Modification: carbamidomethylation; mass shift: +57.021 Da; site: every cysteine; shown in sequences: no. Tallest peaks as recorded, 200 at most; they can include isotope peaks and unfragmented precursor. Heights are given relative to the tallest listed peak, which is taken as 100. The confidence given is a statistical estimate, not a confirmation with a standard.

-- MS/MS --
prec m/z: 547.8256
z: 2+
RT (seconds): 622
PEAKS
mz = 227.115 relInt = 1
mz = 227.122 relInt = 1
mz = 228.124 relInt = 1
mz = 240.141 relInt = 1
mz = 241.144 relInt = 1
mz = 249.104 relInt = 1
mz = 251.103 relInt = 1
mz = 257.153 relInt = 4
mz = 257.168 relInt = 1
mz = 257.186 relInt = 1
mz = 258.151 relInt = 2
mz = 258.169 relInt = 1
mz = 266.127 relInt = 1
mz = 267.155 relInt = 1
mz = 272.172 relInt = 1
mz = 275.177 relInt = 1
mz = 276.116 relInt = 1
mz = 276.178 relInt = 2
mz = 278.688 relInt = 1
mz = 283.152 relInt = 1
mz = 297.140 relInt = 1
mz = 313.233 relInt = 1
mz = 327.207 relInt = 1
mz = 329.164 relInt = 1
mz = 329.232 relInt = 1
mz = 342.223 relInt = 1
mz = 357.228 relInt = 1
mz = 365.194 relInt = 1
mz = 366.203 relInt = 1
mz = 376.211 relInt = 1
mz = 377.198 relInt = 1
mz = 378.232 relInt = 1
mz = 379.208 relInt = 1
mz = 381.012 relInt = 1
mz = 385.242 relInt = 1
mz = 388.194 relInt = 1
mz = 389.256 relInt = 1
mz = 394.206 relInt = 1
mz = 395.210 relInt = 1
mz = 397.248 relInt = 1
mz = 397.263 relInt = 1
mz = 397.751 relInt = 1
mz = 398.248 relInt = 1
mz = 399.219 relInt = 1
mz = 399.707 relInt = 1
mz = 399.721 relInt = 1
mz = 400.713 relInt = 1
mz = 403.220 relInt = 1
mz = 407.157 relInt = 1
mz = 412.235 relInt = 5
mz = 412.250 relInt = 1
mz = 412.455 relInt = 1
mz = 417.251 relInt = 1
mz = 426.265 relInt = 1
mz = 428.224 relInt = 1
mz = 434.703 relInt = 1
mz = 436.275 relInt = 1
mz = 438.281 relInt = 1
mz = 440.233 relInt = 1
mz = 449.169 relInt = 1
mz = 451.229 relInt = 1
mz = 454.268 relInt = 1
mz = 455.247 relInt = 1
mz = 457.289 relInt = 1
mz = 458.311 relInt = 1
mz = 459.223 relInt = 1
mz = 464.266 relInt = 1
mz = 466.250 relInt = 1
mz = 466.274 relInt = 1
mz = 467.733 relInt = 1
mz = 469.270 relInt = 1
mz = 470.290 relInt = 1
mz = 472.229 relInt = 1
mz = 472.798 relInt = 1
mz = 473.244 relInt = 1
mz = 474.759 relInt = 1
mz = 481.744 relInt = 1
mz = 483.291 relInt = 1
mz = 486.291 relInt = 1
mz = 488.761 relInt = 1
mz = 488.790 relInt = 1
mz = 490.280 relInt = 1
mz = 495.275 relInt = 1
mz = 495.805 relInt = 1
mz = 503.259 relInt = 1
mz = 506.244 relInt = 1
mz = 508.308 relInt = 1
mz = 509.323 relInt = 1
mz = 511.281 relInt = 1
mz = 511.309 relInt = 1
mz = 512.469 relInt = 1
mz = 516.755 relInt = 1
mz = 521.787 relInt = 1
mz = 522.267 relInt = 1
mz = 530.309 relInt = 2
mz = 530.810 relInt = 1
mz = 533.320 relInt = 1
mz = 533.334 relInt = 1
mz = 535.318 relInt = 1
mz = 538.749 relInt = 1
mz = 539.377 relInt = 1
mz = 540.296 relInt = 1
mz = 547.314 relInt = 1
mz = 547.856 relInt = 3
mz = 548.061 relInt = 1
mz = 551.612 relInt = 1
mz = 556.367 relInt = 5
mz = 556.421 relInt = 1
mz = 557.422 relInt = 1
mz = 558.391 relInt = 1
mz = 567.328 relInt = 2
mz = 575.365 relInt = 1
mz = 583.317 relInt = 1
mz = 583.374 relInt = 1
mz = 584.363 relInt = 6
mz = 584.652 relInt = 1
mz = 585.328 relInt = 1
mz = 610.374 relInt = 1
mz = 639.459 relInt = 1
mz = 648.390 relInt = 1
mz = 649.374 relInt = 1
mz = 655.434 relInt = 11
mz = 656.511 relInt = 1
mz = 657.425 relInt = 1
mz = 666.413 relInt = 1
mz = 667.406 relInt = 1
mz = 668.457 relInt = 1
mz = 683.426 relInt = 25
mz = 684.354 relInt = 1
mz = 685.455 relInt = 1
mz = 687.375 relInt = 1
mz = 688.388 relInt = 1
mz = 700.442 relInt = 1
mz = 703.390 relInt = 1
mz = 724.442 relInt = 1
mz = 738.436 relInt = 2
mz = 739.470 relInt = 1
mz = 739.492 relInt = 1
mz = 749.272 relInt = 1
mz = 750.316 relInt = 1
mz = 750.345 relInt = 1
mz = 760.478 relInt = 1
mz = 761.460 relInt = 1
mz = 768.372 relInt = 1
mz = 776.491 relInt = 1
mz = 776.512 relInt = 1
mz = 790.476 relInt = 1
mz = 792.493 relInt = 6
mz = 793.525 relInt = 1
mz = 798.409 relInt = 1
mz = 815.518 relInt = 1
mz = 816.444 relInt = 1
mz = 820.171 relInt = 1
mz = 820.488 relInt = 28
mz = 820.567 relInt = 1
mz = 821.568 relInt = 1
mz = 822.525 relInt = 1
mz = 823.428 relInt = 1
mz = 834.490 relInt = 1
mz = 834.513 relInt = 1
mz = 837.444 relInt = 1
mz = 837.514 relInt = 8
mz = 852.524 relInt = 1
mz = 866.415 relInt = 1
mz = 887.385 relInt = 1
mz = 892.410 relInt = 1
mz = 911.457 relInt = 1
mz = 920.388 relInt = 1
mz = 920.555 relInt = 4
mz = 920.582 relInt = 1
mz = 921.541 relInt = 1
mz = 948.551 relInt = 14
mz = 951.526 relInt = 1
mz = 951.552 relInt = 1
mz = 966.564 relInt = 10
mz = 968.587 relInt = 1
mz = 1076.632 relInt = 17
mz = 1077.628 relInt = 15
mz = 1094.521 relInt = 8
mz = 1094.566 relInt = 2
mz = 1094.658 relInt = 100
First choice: SRLGAVVHQK
Confidence: very likely, 90%
Modifications: none
Chemical formula: C47H83N17O13
Error: +0.9 ppm
Explained intensity: 61%
Observed mass: 1093.637 Da
Residues whose order the peaks leave open: S1-R2, G4-A5
Matched peaks: 1094.66: parent, 820.49: b8, 683.43: b7, 948.55: b9, 655.43: a7, 792.49: a8, 584.36: b6, 556.37: a6, 412.24: y3, 920.56: a9, 258.15: y2-NH3, 567.33: b6-NH3, 738.44: y7, 511.31: y4, 275.18: y2, 395.21: y3-NH3, 227.12: b2-NH3, 834.49: y8-NH3, 426.27: y8^2, 329.23: a3, 610.37: y5, 357.23: b3, 495.81: y9-NH3^2, 464.27: internal VVHQ, 327.21: internal GAVV

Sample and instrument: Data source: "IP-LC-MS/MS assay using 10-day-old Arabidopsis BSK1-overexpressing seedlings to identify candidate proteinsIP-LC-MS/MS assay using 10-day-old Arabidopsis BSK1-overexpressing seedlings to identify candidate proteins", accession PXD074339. Origin (species): Arabidopsis thaliana. The digestion used trypsin. Instrument: timsTOF Pro; fragmentation: CID.